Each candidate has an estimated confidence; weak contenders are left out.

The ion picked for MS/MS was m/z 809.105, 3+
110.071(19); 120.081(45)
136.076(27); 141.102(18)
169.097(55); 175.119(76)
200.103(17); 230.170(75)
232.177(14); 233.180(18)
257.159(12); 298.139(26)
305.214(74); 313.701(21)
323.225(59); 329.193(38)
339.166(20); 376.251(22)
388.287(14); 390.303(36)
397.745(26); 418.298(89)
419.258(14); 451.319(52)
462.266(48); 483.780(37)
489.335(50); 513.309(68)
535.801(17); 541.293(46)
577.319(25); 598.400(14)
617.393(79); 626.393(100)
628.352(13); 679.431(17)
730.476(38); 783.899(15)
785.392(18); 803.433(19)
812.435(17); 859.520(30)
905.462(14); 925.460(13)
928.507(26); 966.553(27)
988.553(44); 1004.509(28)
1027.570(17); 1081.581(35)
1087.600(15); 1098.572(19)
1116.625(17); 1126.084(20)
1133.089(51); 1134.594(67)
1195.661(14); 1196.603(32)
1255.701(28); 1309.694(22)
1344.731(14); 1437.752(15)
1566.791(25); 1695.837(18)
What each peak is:
175.119  y1
305.214  tag ion
390.303  a1
418.298  b1
419.258  y4 2+
483.780  y5 2+
489.335  b2
541.293  y6 2+
617.393  b3
730.476  b4
783.899  y10 2+
803.433  parent-NH3 3+
859.520  b5
966.553  y5
988.553  b6
1004.509  y14 2+
1081.581  y6
1116.625  b7
1196.603  y7
1309.694  y8
1344.731  b9
1437.752  y9
1566.791  y10
1695.837  y11
ID: (tmtpro)-IAQLEEQLDN(deam)ETK(tmtpro)ER, probability 0.99
Modified residues: a TMTpro tag on the N-terminus, deamidation on N10 and a TMTpro tag on K13 | Calculated mass: 2424.2993 Da | Bonds covered: 12 of 14 | Protein's organism: Homo sapiens

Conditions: Organism(s): Homo sapiens. Digestion: trypsin. Setup: Orbitrap Exploris 480, HCD.